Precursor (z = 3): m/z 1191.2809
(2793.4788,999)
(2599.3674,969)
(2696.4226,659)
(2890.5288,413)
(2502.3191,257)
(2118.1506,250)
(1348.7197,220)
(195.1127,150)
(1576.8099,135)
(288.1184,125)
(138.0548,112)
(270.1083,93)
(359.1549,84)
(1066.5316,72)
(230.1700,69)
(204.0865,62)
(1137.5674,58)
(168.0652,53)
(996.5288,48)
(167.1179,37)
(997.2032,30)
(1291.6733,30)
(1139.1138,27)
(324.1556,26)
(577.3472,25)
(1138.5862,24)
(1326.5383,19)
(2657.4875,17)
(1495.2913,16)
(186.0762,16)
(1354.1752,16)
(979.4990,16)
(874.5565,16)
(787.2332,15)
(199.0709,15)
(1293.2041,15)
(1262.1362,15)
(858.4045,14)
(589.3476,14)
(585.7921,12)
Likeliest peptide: (ac)-SSAAEPPPPPPPESAPSK(tmt)PAASIASGGSNSSNK(tmt)
Certainty: 0.90
Other candidates: none found
Modifications: acetylation on the N-terminus, a TMT 6/10/11-plex tag on K18 and a TMT 6/10/11-plex tag on K33 | Elemental formula: C148[13C]8H249N39[15N]2O54 | Mass error: +0.0 ppm | Bond coverage: 13 of 32 | Taxon: Homo sapiens | Measured neutral mass: 3570.821 Da
Fragment ions:
167.1179: int PP-CO
195.1127: int PP
199.0709: b2-H2O
230.1700: intact tag
270.1083: b3-H2O
288.1184: b3
324.1556: int EPP
359.1549: b4
577.3472: y3
858.4045: b9-H2O
979.4990: y8
1066.5316: y9
1137.5674: y10
1291.6733: y23-NH3++
1348.7197: y24++
1576.8099: y15
2118.1506: y18
2502.3191: y22
2599.3674: y23
2696.4226: y24
2793.4788: y25
2890.5288: y26

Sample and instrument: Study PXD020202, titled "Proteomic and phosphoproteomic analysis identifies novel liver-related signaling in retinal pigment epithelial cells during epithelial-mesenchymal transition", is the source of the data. The sample was taken from Homo sapiens. The sample: strain: hiPSC-derived retinal pigment epithelium (from IMR-90 fibroblast iPSCs); material: cells. The proteins underwent trypsin digestion. The spectra were recorded on Q Exactive. Fragments with a clear isotope pattern were recalculated as singly charged ions.